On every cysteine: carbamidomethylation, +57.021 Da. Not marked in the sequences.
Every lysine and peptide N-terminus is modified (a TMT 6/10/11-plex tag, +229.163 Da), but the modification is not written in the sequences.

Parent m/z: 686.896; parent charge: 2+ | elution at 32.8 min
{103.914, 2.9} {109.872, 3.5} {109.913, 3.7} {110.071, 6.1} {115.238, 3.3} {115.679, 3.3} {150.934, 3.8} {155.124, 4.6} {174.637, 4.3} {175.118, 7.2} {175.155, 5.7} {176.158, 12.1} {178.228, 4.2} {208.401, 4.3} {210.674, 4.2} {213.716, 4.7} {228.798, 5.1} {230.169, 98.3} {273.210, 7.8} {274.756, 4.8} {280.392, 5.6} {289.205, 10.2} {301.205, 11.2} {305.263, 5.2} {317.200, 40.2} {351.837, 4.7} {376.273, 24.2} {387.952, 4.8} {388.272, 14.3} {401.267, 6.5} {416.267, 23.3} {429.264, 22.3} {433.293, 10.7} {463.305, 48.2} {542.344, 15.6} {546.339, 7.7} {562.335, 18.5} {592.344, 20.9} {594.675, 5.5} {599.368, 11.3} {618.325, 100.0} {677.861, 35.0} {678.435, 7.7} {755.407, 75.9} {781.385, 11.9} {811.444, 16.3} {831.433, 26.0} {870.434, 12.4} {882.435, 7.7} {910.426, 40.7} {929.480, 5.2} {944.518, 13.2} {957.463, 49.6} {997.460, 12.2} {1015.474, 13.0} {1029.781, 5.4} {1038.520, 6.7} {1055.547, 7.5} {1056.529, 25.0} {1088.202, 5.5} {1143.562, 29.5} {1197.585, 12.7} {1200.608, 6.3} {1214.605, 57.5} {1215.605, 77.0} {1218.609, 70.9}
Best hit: AQLGPDEGK
Match confidence: 99%
Formula: C54[13C]8H103N13[15N]2O19
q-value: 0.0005
Source protein: Histidine--tRNA ligase, cytoplasmic (HARS1, A0ABI8AAL7)
Protein's organism: Felis catus
Peak labels:
230.169 → cleaved tag
273.210 → a1
301.205 → b1
376.273 → y1
401.267 → a2
416.267 → y2-17
429.264 → b2
433.293 → y2
542.344 → b3
562.335 → y3
599.368 → b4
811.444 → b6
831.433 → y6
944.518 → y7
1055.547 → y8-17
Likely interfering peptide: SVSDYESK [z=2] - y2 463.305, y3 592.344, b4 618.325, y4 755.407, b5 781.385, y5 870.434, b6 910.426, y6 957.463, b7 997.460, y7 1056.529

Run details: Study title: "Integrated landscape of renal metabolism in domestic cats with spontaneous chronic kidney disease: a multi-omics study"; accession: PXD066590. Sample source (organism): Felis catus. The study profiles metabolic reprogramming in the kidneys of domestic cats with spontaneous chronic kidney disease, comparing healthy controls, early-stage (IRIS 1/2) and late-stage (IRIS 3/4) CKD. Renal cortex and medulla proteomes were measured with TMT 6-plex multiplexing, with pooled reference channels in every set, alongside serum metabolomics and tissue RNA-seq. The sample: material: kidney cortex. Digestion enzyme: trypsin. The experiment used Orbitrap Fusion Lumos as its mass spectrometer.